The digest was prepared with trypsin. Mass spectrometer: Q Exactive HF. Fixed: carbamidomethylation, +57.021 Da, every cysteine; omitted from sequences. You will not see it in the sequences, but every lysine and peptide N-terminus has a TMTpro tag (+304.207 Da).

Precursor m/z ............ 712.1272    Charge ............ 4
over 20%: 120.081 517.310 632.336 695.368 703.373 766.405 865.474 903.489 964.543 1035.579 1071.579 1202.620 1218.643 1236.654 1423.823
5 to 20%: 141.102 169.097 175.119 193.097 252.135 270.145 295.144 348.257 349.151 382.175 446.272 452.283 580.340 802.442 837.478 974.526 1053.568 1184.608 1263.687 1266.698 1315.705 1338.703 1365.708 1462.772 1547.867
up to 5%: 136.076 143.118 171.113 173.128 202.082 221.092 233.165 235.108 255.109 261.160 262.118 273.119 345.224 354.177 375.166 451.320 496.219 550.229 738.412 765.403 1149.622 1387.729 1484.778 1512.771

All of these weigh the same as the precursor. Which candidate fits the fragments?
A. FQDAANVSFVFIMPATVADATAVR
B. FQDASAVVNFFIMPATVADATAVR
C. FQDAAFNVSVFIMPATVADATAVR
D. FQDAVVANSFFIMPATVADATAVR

Answer: D
In terms of matched b and y ions, the counts are 17 for A, 18 for B, 17 for C and 22 for D.

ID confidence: 99%
Peak labels: 120.08 (F immonium), 141.10 (internal PA-CO), 143.12 (internal AV-CO), 169.10 (internal PA), 171.11 (internal AV), 175.12 (y1), 202.08 (internal NS), 233.17 (internal FI-CO), 235.11 (internal SF), 252.14 (internal PAT-H2O), 255.11 (internal ANS-H2O), 261.16 (internal FI), 270.15 (internal PAT), 273.12 (internal ANS), 295.14 (internal FF), 345.22 (y3), 349.15 (internal NSF), 382.18 (internal SFF), 446.27 (y4), 452.28 (b1), 496.22 (internal NSFF), 517.31 (y5), 580.34 (b2), 632.34 (y6), 695.37 (b3), 703.37 (y7), 738.41 (a4), 766.41 (b4), 802.44 (y8), 837.48 (a5), 865.47 (b5), 903.49 (y9), 964.54 (b6), 974.53 (y10), 1035.58 (b7), 1053.57 (y11-H2O), 1071.58 (y11), 1149.62 (b8), 1184.61 (y12-H2O), 1202.62 (y12), 1218.64 (b9-H2O), 1236.65 (b9), 1315.71 (y13), 1365.71 (b10-H2O), 1462.77 (y14), 1512.77 (b11-H2O)